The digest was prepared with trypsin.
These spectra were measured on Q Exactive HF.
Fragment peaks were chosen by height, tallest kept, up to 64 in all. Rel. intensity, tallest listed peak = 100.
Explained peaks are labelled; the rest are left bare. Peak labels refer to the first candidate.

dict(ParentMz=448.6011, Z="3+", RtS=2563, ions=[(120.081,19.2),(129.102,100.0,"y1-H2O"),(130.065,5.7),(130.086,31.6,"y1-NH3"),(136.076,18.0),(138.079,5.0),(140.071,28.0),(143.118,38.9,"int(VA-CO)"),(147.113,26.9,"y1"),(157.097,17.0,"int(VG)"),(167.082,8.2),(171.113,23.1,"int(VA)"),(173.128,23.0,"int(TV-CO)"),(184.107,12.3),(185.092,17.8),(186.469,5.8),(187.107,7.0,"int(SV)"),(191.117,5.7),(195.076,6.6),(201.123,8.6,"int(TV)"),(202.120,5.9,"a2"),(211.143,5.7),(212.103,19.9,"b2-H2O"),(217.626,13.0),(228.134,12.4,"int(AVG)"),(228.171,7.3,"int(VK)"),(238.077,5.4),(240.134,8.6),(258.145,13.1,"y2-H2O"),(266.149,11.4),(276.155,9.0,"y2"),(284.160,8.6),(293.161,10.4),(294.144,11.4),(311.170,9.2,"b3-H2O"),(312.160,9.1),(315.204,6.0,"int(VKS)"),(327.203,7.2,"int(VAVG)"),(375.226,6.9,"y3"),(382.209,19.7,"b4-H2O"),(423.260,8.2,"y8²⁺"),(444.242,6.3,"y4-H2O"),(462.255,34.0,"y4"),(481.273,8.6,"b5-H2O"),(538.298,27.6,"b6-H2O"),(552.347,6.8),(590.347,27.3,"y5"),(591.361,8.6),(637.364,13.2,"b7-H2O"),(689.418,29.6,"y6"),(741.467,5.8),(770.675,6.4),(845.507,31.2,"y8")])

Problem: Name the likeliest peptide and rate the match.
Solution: QTVAVGVVKSVEK 99%

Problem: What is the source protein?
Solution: Elongation factor 1-alpha (IFM46972_08365, A0A8H3PET7, Aspergillus udagawae), residues 464 to 476; it is shared, with other genes numbering 5.

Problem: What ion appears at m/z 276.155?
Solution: The ion y2 accounts for m/z 276.155: the last 2 residues (EK), charge 1+.

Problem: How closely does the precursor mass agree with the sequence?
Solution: Error in ppm: -0.4 (calculated m/z 448.6013).